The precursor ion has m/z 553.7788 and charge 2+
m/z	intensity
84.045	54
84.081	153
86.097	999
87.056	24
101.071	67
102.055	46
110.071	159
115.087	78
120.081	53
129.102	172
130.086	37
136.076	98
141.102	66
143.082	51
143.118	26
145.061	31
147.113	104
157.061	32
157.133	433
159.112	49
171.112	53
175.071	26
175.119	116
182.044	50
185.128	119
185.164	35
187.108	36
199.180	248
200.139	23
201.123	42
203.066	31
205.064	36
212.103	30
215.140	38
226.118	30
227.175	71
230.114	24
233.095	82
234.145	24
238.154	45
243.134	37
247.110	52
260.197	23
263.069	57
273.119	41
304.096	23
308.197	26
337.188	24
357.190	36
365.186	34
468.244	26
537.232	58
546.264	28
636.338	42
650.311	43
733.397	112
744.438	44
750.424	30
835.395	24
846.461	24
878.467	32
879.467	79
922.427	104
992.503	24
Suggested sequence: AISGQLGDMSK
How sure: very high
PTMs: none | Calculated mass: 1105.5438 Da | Intensity explained: 54% | Backbone bonds with an ion: 7 of 10 | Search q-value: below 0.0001 | From protein: Protein piccolo (PCLO, F7GR19) | Location: 1084-1094 | Order taken from the database: A1-I2, G4-Q5, G7-D8
Annotation: imm(L/I) at 86.097 | a2 at 157.133 | y1-H2O at 129.102 | imm(K-NH3) at 84.081 | b2 at 185.128 | y9 at 922.427 | y1 at 147.113 | imm(Q) at 101.071 | y5 at 537.232 | imm(Q-NH3) at 84.045 | internal LG at 171.112 | y6 at 650.311 | internal IS at 201.123 | internal SGQ at 273.119 | y1-NH3 at 130.086 | y3 at 365.186 | internal SG at 145.061 | internal LG-CO at 143.118 | y8 at 835.395 | y2 at 234.145 | internal GDM at 304.096

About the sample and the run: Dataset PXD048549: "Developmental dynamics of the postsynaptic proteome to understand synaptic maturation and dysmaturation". Organisms in this study: Callithrix jacchus and Mus musculus. Postsynaptic density purified by differential and sucrose gradient centrifugation; reduction, carboxymethylation, desalting, trypsin digestion; nano-LC C18 250 min gradient on Q Exactive HF-X, positive mode, top-10 data-dependent acquisition, label-free quantification. Experimental condition: health: normal; time: adult; extract: postsynaptic density fraction. Peptides were produced with trypsin as the protease. Instrument: Q Exactive HF-X; fragmentation: HCD.